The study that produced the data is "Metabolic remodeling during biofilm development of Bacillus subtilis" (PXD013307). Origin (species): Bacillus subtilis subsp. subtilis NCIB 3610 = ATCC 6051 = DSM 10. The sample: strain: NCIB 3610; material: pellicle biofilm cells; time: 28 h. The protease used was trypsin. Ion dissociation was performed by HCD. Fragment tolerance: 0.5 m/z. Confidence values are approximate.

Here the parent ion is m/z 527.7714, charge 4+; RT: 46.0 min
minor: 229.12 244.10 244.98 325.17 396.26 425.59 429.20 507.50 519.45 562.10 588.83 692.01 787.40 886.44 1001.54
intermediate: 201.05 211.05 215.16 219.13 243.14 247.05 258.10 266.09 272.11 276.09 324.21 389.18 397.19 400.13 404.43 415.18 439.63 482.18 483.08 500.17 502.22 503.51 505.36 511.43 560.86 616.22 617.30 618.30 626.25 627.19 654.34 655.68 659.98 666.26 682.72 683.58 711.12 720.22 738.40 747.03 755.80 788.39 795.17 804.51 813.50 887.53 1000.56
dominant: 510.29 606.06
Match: MDVFHQNHLELQNLIEK (99%)
PTMs: none
Elemental formula: C93H146N26O28S
Share of listed intensity explained: 19%
Bond coverage: 8 of 16
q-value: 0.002
From protein: Anthranilate synthase component 1 (trpE, P03963)
Protein positions: 184-200
Neutral mass: 2107.056 Da
Peak annotations:
* 219.13 = a2
* 229.12 = b2-H2O
* 247.05 = b2
* 258.10 = y2-H2O
* 276.09 = y2
* 389.18 = y3
* 429.20 = y7^2
* 502.22 = y4
* 505.36 = b8^2
* 616.22 = y5
* 626.25 = b10^2
* 682.72 = b11^2
* 747.03 = b12^2